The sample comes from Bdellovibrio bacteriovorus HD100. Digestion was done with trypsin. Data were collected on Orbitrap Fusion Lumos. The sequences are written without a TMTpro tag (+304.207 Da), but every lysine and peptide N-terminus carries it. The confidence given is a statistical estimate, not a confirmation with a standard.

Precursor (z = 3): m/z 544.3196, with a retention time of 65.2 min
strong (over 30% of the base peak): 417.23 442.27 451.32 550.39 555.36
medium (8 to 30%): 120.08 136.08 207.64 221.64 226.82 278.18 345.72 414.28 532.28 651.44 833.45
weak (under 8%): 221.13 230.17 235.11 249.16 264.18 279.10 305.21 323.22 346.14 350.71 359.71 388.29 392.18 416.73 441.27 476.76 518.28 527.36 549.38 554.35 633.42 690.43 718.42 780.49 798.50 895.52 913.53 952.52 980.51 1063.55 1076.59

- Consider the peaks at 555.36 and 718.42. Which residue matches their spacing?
  The gap is 163.06, which matches tyrosine (Y), residue mass 163.06.

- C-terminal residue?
  That is lysine (K).

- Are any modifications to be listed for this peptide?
  Nope.

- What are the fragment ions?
  120.08	Imm-F
136.08	Imm-Y
221.64	b1(2+)
278.18	b2(2+)
279.10	int. YD
305.21	whole tag
350.71	b3-18(2+)
359.71	b3(2+)
392.18	int. LYD
414.28	a1
417.23	b4(2+)
442.27	b1
451.32	y1
527.36	a2
532.28	b6-18(2+)
550.39	y2
555.36	b2
633.42	y3-18
651.44	y3
690.43	a3
718.42	b3
780.49	y4-18
798.50	y4
833.45	b4
895.52	y5-18
913.53	y5
952.52	a5
980.51	b5
1063.55	b6-18
1076.59	y6

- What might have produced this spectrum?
  HLYDFTVK 99%

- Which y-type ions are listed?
  y1, y2, y3, y4, y5 and y6.